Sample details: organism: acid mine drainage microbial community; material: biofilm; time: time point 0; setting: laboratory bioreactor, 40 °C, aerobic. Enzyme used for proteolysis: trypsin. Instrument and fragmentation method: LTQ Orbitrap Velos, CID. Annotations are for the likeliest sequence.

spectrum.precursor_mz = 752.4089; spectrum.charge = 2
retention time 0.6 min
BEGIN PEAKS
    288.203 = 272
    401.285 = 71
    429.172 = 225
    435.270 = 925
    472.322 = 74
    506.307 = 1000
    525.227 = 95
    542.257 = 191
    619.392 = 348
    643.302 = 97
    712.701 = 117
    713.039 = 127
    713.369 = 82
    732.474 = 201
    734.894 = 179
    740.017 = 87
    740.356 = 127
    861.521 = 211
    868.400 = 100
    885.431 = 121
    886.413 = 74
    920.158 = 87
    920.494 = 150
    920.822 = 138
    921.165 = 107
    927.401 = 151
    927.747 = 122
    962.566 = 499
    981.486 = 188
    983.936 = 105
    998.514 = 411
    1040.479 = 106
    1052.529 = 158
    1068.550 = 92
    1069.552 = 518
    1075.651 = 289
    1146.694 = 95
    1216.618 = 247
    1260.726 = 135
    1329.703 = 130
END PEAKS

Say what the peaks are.
288.203 is y2; 429.172 is b4; 435.270 is y3; 506.307 is y4; 525.227 is b5-NH3; 542.257 is b5; 619.392 is y5; 643.302 is b6; 732.474 is y6; 861.521 is y7; 868.400 is b8-NH3; 885.431 is b8; 962.566 is y8; 981.486 is b9-NH3; 998.514 is b9; 1052.529 is b10-NH3; 1069.552 is b10; 1075.651 is y9; 1146.694 is y10; 1216.618 is b11; 1260.726 is y11; 1329.703 is b12

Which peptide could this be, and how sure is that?
NENALTELLAFLR, firm, 99%

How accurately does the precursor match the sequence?
From the calculated m/z, 752.4119, an error of -4.0 ppm follows.

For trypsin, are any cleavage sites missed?
No.

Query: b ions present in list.
b4, b5, b6, b8, b9, b10, b11 and b12.

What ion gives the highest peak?
The annotation at m/z 506.307 is y4, which stands for the last 4 residues (AFLR), charge 1+.